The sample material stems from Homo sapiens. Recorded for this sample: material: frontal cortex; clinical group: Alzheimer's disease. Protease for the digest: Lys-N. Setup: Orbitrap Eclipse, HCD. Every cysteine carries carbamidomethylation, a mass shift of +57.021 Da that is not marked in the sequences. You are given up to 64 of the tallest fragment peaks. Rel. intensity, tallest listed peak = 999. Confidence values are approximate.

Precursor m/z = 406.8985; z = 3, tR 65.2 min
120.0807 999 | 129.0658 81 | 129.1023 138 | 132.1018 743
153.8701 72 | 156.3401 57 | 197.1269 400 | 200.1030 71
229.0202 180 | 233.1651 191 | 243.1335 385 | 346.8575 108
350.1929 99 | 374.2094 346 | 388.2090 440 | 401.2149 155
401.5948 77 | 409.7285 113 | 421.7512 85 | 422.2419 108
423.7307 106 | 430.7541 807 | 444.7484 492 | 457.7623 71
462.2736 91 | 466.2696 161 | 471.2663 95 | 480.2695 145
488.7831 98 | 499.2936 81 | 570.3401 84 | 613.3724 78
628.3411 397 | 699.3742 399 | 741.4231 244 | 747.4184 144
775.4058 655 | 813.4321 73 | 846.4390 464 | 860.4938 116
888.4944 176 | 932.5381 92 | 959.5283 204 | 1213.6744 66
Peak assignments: 132.1018: y1 +L | 499.2936: b4 | 628.3411: b5 +E | 775.4058: b6 +F | 388.2090: b6++ | 888.4944: b7 +L | 444.7484: b7++ | 959.5283: b8 +A | 480.2695: b8++ | 243.1335: y2-NH3 | 471.2663: b8-H2O++ | 747.4184: a6 | 860.4938: a7 | 200.1030: internal AQ | 120.0807: immonium F
Candidates, best first:
1) KRDVEFLAQL (very strong)
Modified residues: none
Error: -2.6 ppm
Matched intensity: 51%
Bond coverage: 6 of 9
From protein: Phosphatidylinositol 5-phosphate 4-kinase type-2 beta (PIP4K2B, P78356)
Organism: Homo sapiens
Measured neutral mass: 1217.674 Da